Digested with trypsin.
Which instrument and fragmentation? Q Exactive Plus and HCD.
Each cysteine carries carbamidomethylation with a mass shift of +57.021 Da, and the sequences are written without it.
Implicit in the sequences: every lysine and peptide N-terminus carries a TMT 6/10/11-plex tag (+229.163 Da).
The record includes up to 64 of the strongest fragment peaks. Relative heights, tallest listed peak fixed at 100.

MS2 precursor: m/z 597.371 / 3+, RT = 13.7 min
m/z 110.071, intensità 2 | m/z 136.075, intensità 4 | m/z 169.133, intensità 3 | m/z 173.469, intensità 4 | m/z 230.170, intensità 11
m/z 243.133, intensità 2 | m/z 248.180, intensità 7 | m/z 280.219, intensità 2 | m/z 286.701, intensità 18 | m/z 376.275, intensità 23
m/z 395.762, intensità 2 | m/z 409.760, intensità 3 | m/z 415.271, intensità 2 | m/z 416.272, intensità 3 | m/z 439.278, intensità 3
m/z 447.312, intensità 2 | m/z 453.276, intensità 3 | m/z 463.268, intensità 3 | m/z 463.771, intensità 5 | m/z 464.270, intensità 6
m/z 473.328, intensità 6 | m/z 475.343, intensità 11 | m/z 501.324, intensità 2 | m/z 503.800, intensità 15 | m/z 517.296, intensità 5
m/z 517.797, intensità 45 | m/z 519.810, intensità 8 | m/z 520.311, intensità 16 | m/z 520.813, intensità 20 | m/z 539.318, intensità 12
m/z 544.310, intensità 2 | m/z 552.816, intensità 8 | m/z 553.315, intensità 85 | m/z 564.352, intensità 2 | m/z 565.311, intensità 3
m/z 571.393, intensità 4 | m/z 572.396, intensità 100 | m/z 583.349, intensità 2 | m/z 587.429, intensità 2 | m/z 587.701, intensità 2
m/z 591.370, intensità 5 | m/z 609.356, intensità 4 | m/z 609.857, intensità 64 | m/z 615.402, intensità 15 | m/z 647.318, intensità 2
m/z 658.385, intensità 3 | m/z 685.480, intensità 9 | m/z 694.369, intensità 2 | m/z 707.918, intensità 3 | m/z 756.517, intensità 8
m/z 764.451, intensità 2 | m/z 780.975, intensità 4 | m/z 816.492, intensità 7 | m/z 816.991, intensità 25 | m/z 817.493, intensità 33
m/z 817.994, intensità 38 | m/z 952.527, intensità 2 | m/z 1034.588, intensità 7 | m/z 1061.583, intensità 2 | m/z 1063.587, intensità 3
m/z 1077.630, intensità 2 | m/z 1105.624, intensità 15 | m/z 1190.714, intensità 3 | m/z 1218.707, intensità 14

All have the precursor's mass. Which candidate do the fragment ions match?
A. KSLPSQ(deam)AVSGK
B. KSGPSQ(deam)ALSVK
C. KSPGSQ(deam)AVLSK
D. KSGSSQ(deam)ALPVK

The answer is D. b and y ions matched to peaks: 3 for A, 5 for B, 3 for C and 17 for D.

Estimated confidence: 99%
Peak identities: [(376.275, "y1"), (475.343, "y2"), (572.396, "y3"), (286.701, "y3++"), (685.480, "y4"), (756.517, "y5"), (587.429, "b1"), (409.760, "b4++"), (453.276, "b5++"), (1034.588, "b6"), (517.797, "b6++"), (1105.624, "b7"), (553.315, "b7++"), (1218.707, "b8"), (609.857, "b8++"), (658.385, "b9++"), (707.918, "b10++"), (544.310, "b7-H2O++"), (1077.630, "a7"), (1190.714, "a8"), (591.370, "prec-H2O+++"), (230.170, "tag ion")]